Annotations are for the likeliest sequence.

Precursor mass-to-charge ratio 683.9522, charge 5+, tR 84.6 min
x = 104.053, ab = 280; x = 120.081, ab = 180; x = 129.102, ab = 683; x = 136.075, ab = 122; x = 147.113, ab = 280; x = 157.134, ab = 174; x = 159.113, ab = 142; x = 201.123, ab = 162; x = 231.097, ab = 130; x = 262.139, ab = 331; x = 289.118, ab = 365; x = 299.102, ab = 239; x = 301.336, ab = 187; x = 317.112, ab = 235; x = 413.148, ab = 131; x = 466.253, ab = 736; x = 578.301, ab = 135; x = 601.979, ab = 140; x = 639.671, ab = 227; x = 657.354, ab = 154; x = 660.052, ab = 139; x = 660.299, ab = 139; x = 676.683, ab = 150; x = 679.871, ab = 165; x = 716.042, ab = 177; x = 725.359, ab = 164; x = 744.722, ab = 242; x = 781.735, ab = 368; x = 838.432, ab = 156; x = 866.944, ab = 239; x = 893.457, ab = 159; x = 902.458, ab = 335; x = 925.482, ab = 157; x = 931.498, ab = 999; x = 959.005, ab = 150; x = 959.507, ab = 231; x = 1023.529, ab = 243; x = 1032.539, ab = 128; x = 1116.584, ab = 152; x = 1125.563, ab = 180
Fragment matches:
147.113 → y1 +K
262.139 → y2 +D
1032.539 → y9
679.871 → y12++ +GIR
838.432 → y15++ +TTD
866.944 → y16++ +G
578.301 → y16+++
902.458 → y17++ +A
601.979 → y17+++
959.005 → y18++ +I
639.671 → y18+++
1023.529 → y19++ +E
1116.584 → y21++ +SV
744.722 → y21+++
725.359 → b7
925.482 → b9 +LS
129.102 → y1-H2O
893.457 → y17-H2O++
157.134 → a2
413.148 → int. PPCD
104.053 → imm. M
959.507 → y18++ isotope
Leading candidate: ALKPPCDLSMQSVEIAGTTDGIRRSAVLEDDK
Match probability: 0.90
Mods: none
Precursor mass error: +3.6 ppm
Share of listed intensity explained: 50%
Cleavages seen: 12 of 31
From protein: Long-chain-fatty-acid--CoA ligase 1 (Acsl1, P41216)
Location: 50-81
Protein's organism: Mus musculus
Measured neutral mass: 3414.725 Da
Residues the ladder does not order: A1-D7, L8-S9, M10-Q11, S12-V13, T18-D20, G21-R23, R24-D30

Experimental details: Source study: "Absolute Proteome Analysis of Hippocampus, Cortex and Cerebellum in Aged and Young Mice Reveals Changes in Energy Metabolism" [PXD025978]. Organism(s): Mus musculus. Experimental condition: strain: C57BL/10J; extract: SDS lysate, MED FASP LysC and trypsin digest. Cleavage enzyme: trypsin. Data were collected with HCD fragmentation on Q Exactive HF.